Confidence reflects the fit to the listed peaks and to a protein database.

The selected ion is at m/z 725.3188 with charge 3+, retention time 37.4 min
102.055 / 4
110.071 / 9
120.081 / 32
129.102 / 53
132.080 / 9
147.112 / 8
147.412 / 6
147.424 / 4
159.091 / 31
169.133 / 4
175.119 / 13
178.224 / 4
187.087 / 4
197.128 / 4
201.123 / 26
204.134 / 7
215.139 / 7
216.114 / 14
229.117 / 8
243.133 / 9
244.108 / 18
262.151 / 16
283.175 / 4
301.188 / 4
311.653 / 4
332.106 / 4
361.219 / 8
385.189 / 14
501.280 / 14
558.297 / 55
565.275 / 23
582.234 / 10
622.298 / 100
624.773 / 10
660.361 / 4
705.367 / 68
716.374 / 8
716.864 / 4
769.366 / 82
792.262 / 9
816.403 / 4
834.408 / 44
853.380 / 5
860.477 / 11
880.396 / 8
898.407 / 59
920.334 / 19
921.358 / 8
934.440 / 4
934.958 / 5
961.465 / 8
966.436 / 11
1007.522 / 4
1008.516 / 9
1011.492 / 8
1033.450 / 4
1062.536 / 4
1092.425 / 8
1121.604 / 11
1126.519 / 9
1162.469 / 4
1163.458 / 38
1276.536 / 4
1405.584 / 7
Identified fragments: y1+ 175.119 | y2+ 262.151 | y3+ 361.219 | y5+ 565.275 | y6+ 622.298 | y6++ 311.653 | y7+ 769.366 | y7++ 385.189 | y8+ 898.407 | y9+ 1011.492 | y10+ 1126.519 | b2+ 244.108 | b10+ 1163.458 | b10++ 582.234 | b11+ 1276.536 | b12+ 1405.584 | y5-CH4SO+ 501.280 | y6-CH4SO+ 558.297 | y7-CH4SO+ 705.367 | y8-CH4SO+ 834.408 | y8-H2O+ 880.396 | a2+ 216.114 | int. DI-CO 201.123 | int. IE-CO 215.139 | int. DI 229.117 | int. IE 243.133 | int. SED 332.106 | imm(E) 102.055 | imm(F) 120.081 | imm(W) 159.091
Best match: GWKWGGC[Carbamidomethyl]SEDIEFGGM[Oxidation]VSR
Estimated confidence: confident
Modifications: carbamidomethylation on C7 and oxidation on M16; Chemical formula: C94H136N26O30S2; Theoretical neutral mass: 2172.9357 Da; Precursor mass error: -0.5 ppm; Explained intensity: 73%; Cleavages seen: 10 of 18

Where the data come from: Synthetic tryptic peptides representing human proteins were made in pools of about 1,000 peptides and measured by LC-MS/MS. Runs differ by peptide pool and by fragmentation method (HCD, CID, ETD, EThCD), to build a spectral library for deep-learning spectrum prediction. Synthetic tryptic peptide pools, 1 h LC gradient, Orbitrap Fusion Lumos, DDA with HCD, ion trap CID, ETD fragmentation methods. Experimental condition: run type: standard; material: synthetic tryptic peptide pool. The spectra were recorded with HCD fragmentation. Source: synthetic peptides.